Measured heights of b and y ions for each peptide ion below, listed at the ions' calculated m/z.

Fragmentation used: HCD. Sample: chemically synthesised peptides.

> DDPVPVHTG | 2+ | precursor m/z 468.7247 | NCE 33
177.087	4	y(2)
207.111	1	y(4) 2+
231.061	16	b(2)
255.637	6	y(5) 2+
314.146	39	y(3)
328.114	21	b(3)
353.698	22	y(7) 2+
413.214	3	y(4)
427.182	2	b(4)
510.267	100	y(5)
609.336	8	y(6)
706.388	10	y(7)

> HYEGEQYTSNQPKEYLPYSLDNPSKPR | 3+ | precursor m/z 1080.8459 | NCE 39
175.119	7	y(1)
272.172	25	y(2)
301.130	75	b(2)
372.651	1	b(6) 2+
400.267	7	y(3)
430.172	10	b(3)
454.183	1	b(7) 2+
487.194	6	b(4)
487.299	4	y(4)
504.707	3	b(8) 2+
584.352	32	y(5)
616.236	20	b(5)
637.330	2	y(11) 2+
669.273	3	b(11) 2+
698.394	100	y(6)
744.295	27	b(6)
813.421	9	y(7)
846.368	2	b(14) 2+
907.358	14	b(7)
926.505	5	y(8)
1008.406	5	b(8)
1013.537	13	y(9)
1095.438	2	b(9)
1176.601	8	y(10)
1209.481	7	b(10)
1273.654	76	y(11)
1337.539	9	b(11)
1386.738	9	y(12)
1434.592	1	b(12)
1549.801	8	y(13)
1678.844	4	y(14)
1903.991	4	y(16)

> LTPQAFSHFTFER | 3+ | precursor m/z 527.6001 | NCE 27
175.119	6	y(1)
215.139	20	b(2)
226.119	13	y(3) 2+
304.162	1	y(2)
350.177	1	y(5) 2+
418.706	3	y(6) 2+
451.230	4	y(3)
462.222	2	y(7) 2+
535.756	4	y(8) 2+
552.278	11	y(4)
571.275	20	y(9) 2+
635.304	11	y(10) 2+
683.831	100	y(11) 2+
699.346	10	y(5)
734.354	5	y(12) 2+
836.405	3	y(6)
923.437	6	y(7)
1070.505	5	y(8)
1141.542	9	y(9)
1269.601	1	y(10)

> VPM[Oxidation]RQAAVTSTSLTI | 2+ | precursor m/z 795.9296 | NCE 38
132.102	21	y(1)
197.128	17	b(2)
233.150	96	y(2)
346.234	4	y(3)
385.703	100	b(7) 2+
435.237	48	b(8) 2+
485.761	38	b(9) 2+
500.265	8	b(4)
529.277	14	b(10) 2+
628.324	7	b(5)
699.361	18	b(6)
770.398	85	b(7)
869.466	86	b(8)
970.514	30	b(9)
1057.546	15	b(10)
1158.594	5	b(11)
1245.626	15	b(12)
1358.710	7	b(13)

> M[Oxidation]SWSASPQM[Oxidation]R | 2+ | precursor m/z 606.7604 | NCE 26
175.119	6	y(1)
235.075	36	b(2)
317.652	1	y(5) 2+
322.154	3	y(2)
421.154	56	b(3)
450.213	1	y(3)
489.727	7	y(8) 2+
508.186	10	b(4)
547.266	57	y(4)
579.223	5	b(5)
634.298	60	y(5)
666.255	5	b(6)
705.335	45	y(6)
792.367	100	y(7)
978.446	36	y(8)
1065.478	11	y(9)

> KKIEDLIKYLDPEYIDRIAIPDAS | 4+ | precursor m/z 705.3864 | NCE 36
106.050	31	y(1)
129.102	75	b(2) 2+
177.087	20	y(2)
257.197	16	b(2)
292.114	5	y(3)
370.281	12	b(3)
389.167	100	y(4)
484.811	7	b(8) 2+
499.324	5	b(4)
502.251	11	y(5)
566.342	18	b(9) 2+
614.351	13	b(5)
622.884	19	b(10) 2+
680.398	72	b(11) 2+
711.725	13	b(17) 3+
727.435	11	b(6)
728.924	3	b(12) 2+
749.419	10	b(18) 3+
773.098	53	b(19) 3+
793.445	11	b(13) 2+
810.793	18	b(20) 3+
840.519	29	b(7)
874.977	6	b(14) 2+
881.486	5	b(22) 3+
931.519	3	b(15) 2+
957.500	3	y(9)
968.614	6	b(8)
1067.083	3	b(17) 2+
1123.625	3	b(18) 2+
1159.144	22	b(19) 2+
1215.686	7	b(20) 2+
1359.788	5	b(11)

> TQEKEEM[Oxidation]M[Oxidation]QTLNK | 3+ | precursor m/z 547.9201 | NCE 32
147.113	43	y(1)
230.114	100	b(2)
244.129	22	b(4) 2+
261.156	83	y(2)
359.156	8	b(3)
374.240	27	y(3)
375.694	3	y(6) 2+
446.689	7	b(7) 2+
449.212	3	y(7) 2+
475.287	45	y(4)
520.207	9	b(8) 2+
584.236	4	b(9) 2+
603.346	26	y(5)
616.294	7	b(5)
634.760	7	b(10) 2+
642.302	27	y(10) 2+
706.823	77	y(11) 2+
745.336	12	b(6)
750.381	20	y(6)
770.853	9	y(12) 2+
892.372	6	b(7)
897.417	5	y(7)
1026.459	6	y(8)
1039.407	4	b(8)
1155.502	11	y(9)

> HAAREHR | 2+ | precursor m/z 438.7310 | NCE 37
175.119	100	y(1)
209.103	34	b(2)
280.140	4	b(3)
283.146	2	b(5) 2+
312.178	31	y(2)
334.683	2	y(5) 2+
351.675	4	b(6) 2+
370.202	2	y(6) 2+
436.242	13	b(4)
441.220	5	y(3)
565.284	16	b(5)
702.343	12	b(6)
739.396	4	y(6)

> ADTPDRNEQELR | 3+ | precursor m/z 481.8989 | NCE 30
175.119	8	y(1)
187.071	15	b(2)
288.119	8	b(3)
288.203	7	y(2)
417.246	4	y(3)
472.749	8	y(7) 2+
530.263	9	y(8) 2+
545.304	5	y(4)
578.789	100	y(9) 2+
629.313	44	y(10) 2+
686.826	13	y(11) 2+

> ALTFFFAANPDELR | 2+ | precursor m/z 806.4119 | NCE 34
175.119	26	y(1)
185.128	64	b(2)
286.176	73	b(3)
288.203	39	y(2)
417.246	43	y(3)
433.245	10	b(4)
443.225	2	y(8) 2+
516.759	1	y(9) 2+
532.273	3	y(4)
580.313	6	b(5)
590.293	1	y(10) 2+
629.325	58	y(5)
727.381	2	b(6)
743.368	37	y(6)
798.419	1	b(7)
814.405	58	y(7)
869.456	1	b(8)
885.442	75	y(8)
983.499	1	b(9)
1032.511	100	y(9)
1179.579	62	y(10)
1326.648	18	y(11)
1427.695	9	y(12)

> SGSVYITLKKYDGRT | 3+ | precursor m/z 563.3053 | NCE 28
120.066	1	y(1)
145.061	15	b(2)
232.093	19	b(3)
276.167	1	y(2)
306.143	1	y(5) 2+
331.161	6	b(4)
333.188	13	y(3)
370.190	3	y(6) 2+
434.238	5	y(7) 2+
448.215	10	y(4)
490.780	5	y(8) 2+
494.225	3	b(5)
541.304	26	y(9) 2+
597.846	36	y(10) 2+
611.278	12	y(5)
620.850	1	b(11) 2+
678.364	3	b(12) 2+
679.377	100	y(11) 2+
706.875	1	b(13) 2+
708.356	1	b(7)
728.912	23	y(12) 2+
739.373	8	y(6)
772.428	25	y(13) 2+
800.938	13	y(14) 2+
821.440	1	b(8)
867.468	3	y(7)
980.552	1	y(8)
1081.600	2	y(9)
1194.684	1	y(10)

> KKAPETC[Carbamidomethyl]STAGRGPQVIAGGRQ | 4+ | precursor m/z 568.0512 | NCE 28
129.102	15	b(2) 2+
147.076	100	y(1)
244.632	1	y(5) 2+
301.174	3	y(6) 2+
408.208	3	b(7) 2+
417.220	6	y(4)
451.724	1	b(8) 2+
488.258	13	y(5)
502.247	3	b(9) 2+
523.932	10	b(15) 3+
537.766	1	b(10) 2+
538.943	1	y(16) 3+
556.954	6	b(16) 3+
566.277	1	b(11) 2+
594.649	1	b(17) 3+
598.336	6	y(12) 2+
601.342	4	y(6)
618.328	1	b(18) 3+
633.855	10	y(13) 2+
647.990	2	y(19) 3+
684.379	10	y(14) 2+
714.367	6	y(21) 3+
727.895	14	y(15) 2+
785.394	6	b(15) 2+
807.910	3	y(16) 2+
834.928	9	b(16) 2+
891.470	1	b(17) 2+